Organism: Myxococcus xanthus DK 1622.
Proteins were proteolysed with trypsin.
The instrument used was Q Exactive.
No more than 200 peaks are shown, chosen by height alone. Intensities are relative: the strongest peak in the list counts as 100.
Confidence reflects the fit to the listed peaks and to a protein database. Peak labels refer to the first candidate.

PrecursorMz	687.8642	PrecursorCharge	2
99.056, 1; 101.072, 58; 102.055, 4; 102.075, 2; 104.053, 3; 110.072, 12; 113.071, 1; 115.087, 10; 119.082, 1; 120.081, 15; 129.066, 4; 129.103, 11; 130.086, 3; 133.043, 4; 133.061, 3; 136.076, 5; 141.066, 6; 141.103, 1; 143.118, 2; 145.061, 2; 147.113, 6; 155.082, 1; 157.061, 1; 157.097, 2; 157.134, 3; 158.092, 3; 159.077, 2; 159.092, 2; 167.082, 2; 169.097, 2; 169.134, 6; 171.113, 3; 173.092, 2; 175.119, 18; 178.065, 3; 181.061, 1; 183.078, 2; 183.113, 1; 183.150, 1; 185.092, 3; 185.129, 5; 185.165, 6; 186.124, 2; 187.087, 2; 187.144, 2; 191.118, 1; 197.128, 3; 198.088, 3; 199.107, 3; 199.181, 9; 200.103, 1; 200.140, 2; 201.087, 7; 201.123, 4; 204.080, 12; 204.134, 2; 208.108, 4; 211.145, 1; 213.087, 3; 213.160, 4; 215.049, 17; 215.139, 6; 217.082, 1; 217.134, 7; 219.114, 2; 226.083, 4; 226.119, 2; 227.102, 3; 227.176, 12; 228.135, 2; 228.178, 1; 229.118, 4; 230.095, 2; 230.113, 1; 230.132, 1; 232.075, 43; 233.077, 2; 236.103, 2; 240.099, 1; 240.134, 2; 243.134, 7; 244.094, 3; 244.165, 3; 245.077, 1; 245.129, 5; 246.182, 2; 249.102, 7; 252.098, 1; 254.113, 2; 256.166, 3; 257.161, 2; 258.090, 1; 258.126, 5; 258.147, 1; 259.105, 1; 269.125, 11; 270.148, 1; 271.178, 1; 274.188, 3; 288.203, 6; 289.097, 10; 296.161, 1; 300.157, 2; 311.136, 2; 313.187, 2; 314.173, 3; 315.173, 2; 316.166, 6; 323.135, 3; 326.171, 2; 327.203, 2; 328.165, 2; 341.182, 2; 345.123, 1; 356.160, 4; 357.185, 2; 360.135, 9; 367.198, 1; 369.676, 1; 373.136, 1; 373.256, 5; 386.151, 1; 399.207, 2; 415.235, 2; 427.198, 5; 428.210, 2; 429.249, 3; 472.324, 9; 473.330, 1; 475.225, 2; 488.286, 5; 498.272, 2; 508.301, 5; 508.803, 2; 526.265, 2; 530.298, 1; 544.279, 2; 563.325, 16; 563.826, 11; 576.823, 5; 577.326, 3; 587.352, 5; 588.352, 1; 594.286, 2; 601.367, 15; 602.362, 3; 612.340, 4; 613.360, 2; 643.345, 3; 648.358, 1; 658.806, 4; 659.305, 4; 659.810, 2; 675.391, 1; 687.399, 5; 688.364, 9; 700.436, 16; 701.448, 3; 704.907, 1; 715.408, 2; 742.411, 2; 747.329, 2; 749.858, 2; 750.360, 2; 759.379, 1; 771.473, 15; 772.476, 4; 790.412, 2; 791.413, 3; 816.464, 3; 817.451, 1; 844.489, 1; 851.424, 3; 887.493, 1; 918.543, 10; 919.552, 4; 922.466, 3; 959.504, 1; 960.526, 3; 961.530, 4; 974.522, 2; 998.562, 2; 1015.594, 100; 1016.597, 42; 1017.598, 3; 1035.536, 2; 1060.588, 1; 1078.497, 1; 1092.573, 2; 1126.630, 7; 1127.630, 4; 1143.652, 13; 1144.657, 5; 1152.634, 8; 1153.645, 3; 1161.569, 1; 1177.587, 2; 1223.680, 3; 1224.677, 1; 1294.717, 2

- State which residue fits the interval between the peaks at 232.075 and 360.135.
  Gap 128.060: glutamine (Q), residue mass 128.059.

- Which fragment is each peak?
  1015.594 y9, 101.072 imm(Q), 232.075 b2, 1016.597 y9 iso1, 175.119 y1, 563.325 y10-18(2+), 700.436 y6, 771.473 y7, 120.081 imm(F), 601.367 y5, 1143.652 y10, 204.080 a2, 563.826 y10-18(2+) iso1, 918.543 y8, 289.097 internal-C(cam)Q, 360.135 b3, 472.324 y4, 1126.630 y10-17, 217.134 internal-PF-28, 316.166 internal-PFA, 1144.657 y10 iso1, 245.129 internal-PF, 508.301 y9(2+), 373.256 y3, 229.118 internal-VE, 772.476 y7 iso1, 133.043 imm(C(cam)), 201.123 internal-VE-28, 1127.630 y10-17 iso1, 919.552 y8 iso1, 102.055 imm(E), 171.113 internal-AV, 274.188 y2, 1017.598 y9 iso2, 158.092 y1-17, 643.345 y11-18(2+), 544.279 internal-PFAVE, 508.803 y9(2+) iso1, 998.562 y9-17, 226.119 internal-QP, 219.114 internal-FA, 415.235 internal-PFAV, 233.077 b2 iso1, 143.118 internal-AV-28, 257.161 y2-17, 102.075 imm(Q) iso1, 300.157 internal-AVE, 386.151 internal-C(cam)QP, 191.118 internal-FA-28, 473.330 y4 iso1

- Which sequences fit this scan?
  {"AC(cam)QPFAVEVVVR": "99%"}

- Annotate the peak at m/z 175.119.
  m/z 175.119 is identified as y1, representing the last residue (R), charge 1+.

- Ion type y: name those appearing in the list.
  y1, y2, y3, y4, y5, y6, y7, y8, y9 and y10.

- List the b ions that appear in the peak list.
  b2 and b3.